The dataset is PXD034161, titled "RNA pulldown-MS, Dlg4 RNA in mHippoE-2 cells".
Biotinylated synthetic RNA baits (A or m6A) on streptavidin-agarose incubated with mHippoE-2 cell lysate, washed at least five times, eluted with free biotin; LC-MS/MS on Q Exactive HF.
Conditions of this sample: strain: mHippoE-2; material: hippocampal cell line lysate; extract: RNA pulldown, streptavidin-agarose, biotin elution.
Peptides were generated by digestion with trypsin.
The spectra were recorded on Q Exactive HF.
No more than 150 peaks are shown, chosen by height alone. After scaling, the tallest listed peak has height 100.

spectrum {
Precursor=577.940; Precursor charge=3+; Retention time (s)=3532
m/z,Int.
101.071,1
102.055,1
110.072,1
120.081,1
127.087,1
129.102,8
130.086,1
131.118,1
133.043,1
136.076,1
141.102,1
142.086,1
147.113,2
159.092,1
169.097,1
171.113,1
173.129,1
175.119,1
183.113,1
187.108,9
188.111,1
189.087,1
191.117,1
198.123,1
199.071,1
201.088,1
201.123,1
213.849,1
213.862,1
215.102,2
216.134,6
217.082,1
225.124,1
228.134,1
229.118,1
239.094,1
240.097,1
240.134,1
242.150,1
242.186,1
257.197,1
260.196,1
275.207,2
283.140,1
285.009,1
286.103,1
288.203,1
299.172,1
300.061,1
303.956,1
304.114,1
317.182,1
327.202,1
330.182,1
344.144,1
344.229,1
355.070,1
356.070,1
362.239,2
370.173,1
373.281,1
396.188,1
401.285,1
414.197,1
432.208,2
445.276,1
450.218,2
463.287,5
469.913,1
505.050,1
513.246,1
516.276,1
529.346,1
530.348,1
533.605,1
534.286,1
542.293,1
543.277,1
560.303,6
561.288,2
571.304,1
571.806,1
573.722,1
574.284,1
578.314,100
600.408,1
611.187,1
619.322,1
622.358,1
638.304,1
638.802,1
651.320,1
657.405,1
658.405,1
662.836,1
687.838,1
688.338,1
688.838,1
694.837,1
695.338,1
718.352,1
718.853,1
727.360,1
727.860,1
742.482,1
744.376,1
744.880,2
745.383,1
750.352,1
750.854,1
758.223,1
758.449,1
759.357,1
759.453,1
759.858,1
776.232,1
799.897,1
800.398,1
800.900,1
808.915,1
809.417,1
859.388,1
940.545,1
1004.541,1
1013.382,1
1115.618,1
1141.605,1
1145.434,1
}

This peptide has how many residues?
15 residues long.

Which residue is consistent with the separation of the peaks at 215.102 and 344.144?
It works out to 129.042, which fits glutamate (E) (residue mass 129.043).

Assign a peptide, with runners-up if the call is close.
{"DVESC[Carbamidomethyl]HDM[Oxidation]AALNILK": "99%"}

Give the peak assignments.
imm E: 102.055
imm H: 110.072
y1-H2O: 129.102
y1-NH3: 130.086
imm C(cam): 133.043
y1: 147.113
a2: 187.108
a2 isotope: 188.111
b2: 215.102
y2-H2O: 242.186
y2: 260.196
ALN internal: 299.172
b3: 344.144
y3: 373.281
y10^2+: 571.304
y10^2+ isotope: 571.806
y5: 600.408
y11-CH4SO^2+: 619.322
y11^2+: 651.320
y12-CH4SO^2+: 662.836
y12^2+: 694.837
y12^2+ isotope: 695.338
y13-CH4SO^2+: 727.360
y13-CH4SO^2+ isotope: 727.860
y7: 742.482
y13-H2O^2+: 750.352
y13-H2O^2+ isotope: 750.854
y13^2+: 759.357
y13^2+ isotope: 759.858
y9-CH4SO: 940.545
y9: 1004.541
y10: 1141.605

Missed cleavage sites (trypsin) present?
No missed cleavages.

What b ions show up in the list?
b2 and b3.

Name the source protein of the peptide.
Double-stranded RNA-binding protein Staufen homolog 1 (Stau1, Q9Z108), residues 447 to 461.

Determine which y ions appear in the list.
y1, y2, y3, y5, y7, y9, y10, y11, y12 and y13.